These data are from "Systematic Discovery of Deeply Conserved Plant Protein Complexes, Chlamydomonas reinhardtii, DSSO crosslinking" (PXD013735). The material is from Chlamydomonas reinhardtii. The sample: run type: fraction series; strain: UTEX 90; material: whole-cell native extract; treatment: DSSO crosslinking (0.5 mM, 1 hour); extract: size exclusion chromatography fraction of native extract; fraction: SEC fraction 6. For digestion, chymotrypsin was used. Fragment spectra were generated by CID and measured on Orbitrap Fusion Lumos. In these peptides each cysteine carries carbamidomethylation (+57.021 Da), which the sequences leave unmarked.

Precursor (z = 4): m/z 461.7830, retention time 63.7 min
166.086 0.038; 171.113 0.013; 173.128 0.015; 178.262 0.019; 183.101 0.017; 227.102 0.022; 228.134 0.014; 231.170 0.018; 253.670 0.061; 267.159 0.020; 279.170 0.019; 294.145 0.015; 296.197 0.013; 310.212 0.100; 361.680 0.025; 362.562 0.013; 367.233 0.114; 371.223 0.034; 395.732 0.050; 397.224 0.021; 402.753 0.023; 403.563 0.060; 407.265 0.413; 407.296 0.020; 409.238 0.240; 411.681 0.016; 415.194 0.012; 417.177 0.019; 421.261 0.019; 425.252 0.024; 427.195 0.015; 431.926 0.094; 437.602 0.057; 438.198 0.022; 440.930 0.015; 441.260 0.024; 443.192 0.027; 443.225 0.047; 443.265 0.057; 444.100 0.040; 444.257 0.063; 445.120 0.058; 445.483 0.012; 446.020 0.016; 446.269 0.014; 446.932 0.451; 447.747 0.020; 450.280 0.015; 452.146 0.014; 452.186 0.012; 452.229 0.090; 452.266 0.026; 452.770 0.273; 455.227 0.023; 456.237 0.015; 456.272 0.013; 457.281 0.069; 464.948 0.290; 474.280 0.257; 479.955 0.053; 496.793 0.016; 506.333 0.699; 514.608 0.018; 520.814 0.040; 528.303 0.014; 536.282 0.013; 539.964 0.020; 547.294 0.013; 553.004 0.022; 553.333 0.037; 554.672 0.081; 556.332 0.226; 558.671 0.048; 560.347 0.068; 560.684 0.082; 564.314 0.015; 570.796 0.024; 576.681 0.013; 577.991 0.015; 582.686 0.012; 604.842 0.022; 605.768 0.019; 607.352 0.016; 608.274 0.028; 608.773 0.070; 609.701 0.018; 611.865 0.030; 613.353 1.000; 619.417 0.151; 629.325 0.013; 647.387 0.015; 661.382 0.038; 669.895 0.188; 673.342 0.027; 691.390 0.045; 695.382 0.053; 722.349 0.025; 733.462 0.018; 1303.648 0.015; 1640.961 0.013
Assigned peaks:
ion	m/z
y1	166.09
b2	171.11
int NL	228.13
y4^2	253.67
y2	279.17
y5^2	310.21
y6^2	367.23
b11^3	371.22
y7^2	402.75
y3	407.27
b12^3	409.24
int RSTV	444.26
b13^3	446.93
precursor-H2O^4	457.28
b14^3	479.96
y4	506.33
b10^2	520.81
b11^2	556.33
y15^3	558.67
b16^3	560.35
b16^3 13C	560.68
b12-NH3^2	604.84
b12^2	613.35
y5	619.42
b13-NH3^2	661.38
b13^2	669.90
y6	733.46
Interpretation: VAIGQKRSTVANLVKLF
Confidence: 99%
Error: -0.8 ppm
Backbone bonds with an ion: 8 of 16
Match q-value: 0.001
Protein's organism: Chlamydomonas reinhardtii
Precursor neutral mass: 1843.103 Da